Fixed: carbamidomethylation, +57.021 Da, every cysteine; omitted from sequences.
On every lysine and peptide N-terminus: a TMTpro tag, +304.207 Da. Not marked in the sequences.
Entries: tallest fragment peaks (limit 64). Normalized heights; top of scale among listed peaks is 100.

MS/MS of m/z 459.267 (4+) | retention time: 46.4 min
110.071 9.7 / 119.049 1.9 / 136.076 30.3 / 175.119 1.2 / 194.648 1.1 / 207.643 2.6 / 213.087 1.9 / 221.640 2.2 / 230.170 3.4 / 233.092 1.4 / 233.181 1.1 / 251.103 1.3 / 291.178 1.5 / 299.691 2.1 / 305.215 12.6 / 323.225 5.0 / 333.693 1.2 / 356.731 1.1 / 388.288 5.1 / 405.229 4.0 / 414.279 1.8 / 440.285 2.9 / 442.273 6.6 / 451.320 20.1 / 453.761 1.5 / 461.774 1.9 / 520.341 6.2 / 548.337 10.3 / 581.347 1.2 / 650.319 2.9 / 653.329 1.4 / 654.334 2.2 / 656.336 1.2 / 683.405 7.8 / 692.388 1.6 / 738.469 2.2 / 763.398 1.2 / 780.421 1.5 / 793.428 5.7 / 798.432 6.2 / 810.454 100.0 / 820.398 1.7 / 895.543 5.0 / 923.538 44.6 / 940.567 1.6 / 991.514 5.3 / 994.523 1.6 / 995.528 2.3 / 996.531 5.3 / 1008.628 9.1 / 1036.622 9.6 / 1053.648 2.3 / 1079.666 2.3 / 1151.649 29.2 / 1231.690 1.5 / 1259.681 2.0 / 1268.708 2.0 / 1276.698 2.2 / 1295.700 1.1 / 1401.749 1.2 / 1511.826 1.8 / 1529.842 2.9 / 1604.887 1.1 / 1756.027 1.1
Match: HRPDLIDYS[Dehydrated]K, 90%
Elemental formula: C71[13C]14H134N18[15N]4O22
Bonds covered: 8 of 9
Protein match: Actinin alpha 2 (Actn2, A0A8I6ARF4)
Position in protein: 267-276
Species: Rattus norvegicus
Stretches of unproven order: P3-D4
Fragment annotation: 110.071: immonium H, 136.076: immonium Y, 213.087: int. PD, 221.640: b1++, 233.092: int. YS[Dehydrated], 291.178: b2-NH3++, 299.691: b2++, 305.215: tag ion, 333.693: y3-NH3++, 414.279: a1+, 442.273: b1+, 451.320: y1+, 453.761: b5-NH3++, 520.341: y2+, 581.347: b2-NH3+, 683.405: y3+, 780.421: y4-H2O+, 793.428: b4-NH3+, 798.432: y4+, 810.454: b4+, 895.543: a5+, 923.538: b5+, 1008.628: a6+, 1036.622: b6+, 1151.649: b7+

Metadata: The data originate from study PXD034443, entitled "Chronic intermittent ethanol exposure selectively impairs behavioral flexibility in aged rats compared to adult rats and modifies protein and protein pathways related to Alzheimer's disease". Material from Rattus norvegicus was analysed. Sample conditions: material: hippocampus; time: young adult (8 weeks old at start); tmt mix: ethanol gavage and water gavage rats; fraction: 3. Digestion: trypsin. The experiment used Q Exactive HF as its mass spectrometer.